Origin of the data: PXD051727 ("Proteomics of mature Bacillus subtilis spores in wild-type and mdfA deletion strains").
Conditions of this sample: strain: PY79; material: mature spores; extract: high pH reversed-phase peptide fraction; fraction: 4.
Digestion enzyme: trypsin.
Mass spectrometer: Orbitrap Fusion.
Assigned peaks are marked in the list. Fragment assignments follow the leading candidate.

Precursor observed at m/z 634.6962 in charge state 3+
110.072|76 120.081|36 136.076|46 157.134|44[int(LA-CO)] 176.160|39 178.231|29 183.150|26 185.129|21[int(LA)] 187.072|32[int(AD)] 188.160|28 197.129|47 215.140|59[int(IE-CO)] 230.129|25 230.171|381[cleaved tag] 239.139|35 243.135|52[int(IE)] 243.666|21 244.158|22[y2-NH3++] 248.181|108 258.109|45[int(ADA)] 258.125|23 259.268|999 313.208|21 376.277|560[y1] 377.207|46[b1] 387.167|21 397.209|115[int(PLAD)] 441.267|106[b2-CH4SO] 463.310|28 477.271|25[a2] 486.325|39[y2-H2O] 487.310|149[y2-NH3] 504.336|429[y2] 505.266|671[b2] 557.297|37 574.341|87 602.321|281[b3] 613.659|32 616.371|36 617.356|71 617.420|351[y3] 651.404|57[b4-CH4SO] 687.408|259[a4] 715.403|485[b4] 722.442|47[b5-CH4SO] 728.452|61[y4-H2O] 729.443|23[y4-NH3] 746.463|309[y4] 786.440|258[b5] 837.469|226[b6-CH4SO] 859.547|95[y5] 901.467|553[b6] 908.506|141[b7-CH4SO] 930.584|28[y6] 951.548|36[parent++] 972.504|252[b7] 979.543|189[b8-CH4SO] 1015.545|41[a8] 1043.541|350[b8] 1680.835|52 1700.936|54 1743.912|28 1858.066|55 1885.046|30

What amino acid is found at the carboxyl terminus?
Lysine, i.e. K.

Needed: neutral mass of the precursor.
The value is 1901.067 Da, the product of (m/z − 1.00728) and 3.

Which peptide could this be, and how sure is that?
(tmt)-M(ox)QPLADAAIELQK(tmt) 0.99

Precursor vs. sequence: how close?
The calculated m/z is 634.6972, so the error is -1.6 ppm.

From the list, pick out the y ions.
y1, y2, y3, y4, y5 and y6.

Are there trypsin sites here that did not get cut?
Missed cleavages: none.

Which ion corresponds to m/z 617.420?
That's y3 at m/z 617.420, in other words the last 3 residues (LQK), charge 1+.